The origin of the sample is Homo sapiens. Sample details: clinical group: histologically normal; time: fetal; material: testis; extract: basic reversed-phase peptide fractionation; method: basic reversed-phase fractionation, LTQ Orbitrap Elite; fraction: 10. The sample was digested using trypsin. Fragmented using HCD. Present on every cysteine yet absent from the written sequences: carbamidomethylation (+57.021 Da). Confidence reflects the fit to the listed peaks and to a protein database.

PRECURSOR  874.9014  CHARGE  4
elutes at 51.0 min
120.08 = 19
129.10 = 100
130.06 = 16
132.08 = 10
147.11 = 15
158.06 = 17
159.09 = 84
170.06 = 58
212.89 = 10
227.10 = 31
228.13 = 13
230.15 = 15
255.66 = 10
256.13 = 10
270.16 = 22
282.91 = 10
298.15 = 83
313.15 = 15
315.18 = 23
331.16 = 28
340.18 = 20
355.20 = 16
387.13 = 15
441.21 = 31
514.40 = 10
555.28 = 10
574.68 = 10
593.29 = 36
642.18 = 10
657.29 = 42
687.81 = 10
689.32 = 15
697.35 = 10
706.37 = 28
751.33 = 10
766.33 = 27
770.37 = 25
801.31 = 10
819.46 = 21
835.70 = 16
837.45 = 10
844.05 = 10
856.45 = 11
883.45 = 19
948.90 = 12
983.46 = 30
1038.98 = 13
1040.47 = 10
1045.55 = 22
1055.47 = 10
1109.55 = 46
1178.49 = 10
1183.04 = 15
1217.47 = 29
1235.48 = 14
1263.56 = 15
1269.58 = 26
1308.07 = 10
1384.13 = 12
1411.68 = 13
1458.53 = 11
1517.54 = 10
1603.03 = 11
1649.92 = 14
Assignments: y1 = 147.11, y3 = 441.21, y5 = 657.29, y6 = 770.37, y7 = 883.45, y9 = 1109.55, y9++ = 555.28, y10 = 1269.58, y16++ = 983.46, b2 = 315.18, b12++ = 766.33, y1-H2O = 129.10, y2-CH4SO = 230.15, y5-CH4SO = 593.29, y6-CH4SO = 706.37, y7-CH4SO = 819.46, y9-CH4SO = 1045.55, y17-H2O++ = 1038.98, y19-NH3++ = 1183.04, b2-NH3 = 298.15, internal PEL = 340.18, internal PEK = 355.20, internal CPE = 387.13, internal PEKNLD = 697.35, F immonium = 120.08, W immonium = 159.09
Match: WKGFSEEHNTWEPEKNLDCPELISEFM[Oxidation]K, probability 90%
Elemental formula: C156H226N38O50S2
Monoisotopic mass: 3495.5751 Da
Mass error: +0.4 ppm
Intensity explained: 59%
Protein: Chromobox protein homolog 5 (CBX5, P45973)
Taxon: Homo sapiens
Observed mass: 3495.576 Da
Stretches of unproven order: W1-K2, G3-E12, P13-D18, P20-E21, S24-E25, F26-M27